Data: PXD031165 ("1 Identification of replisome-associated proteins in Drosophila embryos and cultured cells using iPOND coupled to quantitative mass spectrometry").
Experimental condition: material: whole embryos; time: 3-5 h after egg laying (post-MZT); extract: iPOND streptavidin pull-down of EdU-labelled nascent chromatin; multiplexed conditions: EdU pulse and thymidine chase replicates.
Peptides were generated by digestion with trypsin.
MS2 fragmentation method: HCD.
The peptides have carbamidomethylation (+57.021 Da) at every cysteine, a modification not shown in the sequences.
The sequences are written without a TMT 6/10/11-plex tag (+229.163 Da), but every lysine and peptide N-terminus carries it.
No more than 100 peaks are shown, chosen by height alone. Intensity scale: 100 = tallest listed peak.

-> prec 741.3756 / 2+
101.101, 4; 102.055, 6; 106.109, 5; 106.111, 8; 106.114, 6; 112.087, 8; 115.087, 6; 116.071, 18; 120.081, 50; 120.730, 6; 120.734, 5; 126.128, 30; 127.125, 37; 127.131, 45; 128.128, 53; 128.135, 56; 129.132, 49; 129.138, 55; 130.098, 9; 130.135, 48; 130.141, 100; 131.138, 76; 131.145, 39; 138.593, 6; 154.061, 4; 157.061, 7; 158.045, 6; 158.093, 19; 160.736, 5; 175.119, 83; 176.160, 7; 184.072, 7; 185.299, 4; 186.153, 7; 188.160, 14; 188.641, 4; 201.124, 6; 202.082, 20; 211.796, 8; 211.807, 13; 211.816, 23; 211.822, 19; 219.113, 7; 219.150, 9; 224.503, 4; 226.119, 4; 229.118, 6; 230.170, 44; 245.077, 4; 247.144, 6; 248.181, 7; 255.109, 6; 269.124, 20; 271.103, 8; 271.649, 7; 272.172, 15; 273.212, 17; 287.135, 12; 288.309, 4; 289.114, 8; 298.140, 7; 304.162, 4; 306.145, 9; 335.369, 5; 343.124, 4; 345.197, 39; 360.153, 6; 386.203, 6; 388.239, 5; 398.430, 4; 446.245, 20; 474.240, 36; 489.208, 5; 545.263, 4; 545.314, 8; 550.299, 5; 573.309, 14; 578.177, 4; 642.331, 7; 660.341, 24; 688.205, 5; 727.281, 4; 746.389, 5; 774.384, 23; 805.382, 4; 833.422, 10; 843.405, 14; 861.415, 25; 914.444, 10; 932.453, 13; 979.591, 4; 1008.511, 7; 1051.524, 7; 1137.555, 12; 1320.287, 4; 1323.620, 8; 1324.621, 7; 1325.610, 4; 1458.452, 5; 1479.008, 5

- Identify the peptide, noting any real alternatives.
  DQ[+0.9840]VSNSAFVER
Reliability: very high

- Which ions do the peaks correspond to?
  102.06 -> imm E, 112.09 -> imm R-NH3, 120.08 -> imm F, 126.13 -> reporter, 127.13 -> reporter, 127.13 -> reporter, 128.13 -> reporter, 128.14 -> reporter, 129.13 -> reporter, 129.14 -> reporter, 130.14 -> reporter, 130.14 -> reporter, 131.14 -> reporter, 131.15 -> reporter, 158.09 -> y1-NH3, 175.12 -> y1, 184.07 -> internal SN-H2O, 201.12 -> internal Q[+0.9840]V-CO, 202.08 -> internal SN, 219.11 -> internal AF, 219.15 -> internal FV-CO, 229.12 -> internal Q[+0.9840]V, 230.17 -> tag ion, 247.14 -> internal FV, 271.10 -> internal SNS-H2O, 287.14 -> y2-NH3, 289.11 -> internal SNS, 304.16 -> y2, 306.15 -> internal SAF, 345.20 -> b1, 360.15 -> internal SNSA, 386.20 -> y3-NH3, 446.25 -> a2, 474.24 -> b2, 545.31 -> a3, 550.30 -> y4, 573.31 -> b3, 642.33 -> b4-H2O, 660.34 -> b4, 746.39 -> a5, 774.38 -> b5, 805.38 -> y7-NH3, 833.42 -> a6, 843.41 -> b6-H2O, 861.42 -> b6, 914.44 -> b7-H2O, 932.45 -> b7, 1008.51 -> y9, 1137.56 -> y10

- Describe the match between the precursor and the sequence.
  Error in ppm: +0.4 (calculated m/z 741.3753).

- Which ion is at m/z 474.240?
  The peak at m/z 474.240 is assigned to b2, which represents the first 2 residues (DQ), charge 1+.

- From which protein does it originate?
  Heat shock protein 83 (Hsp83, P02828), residues 485 to 495.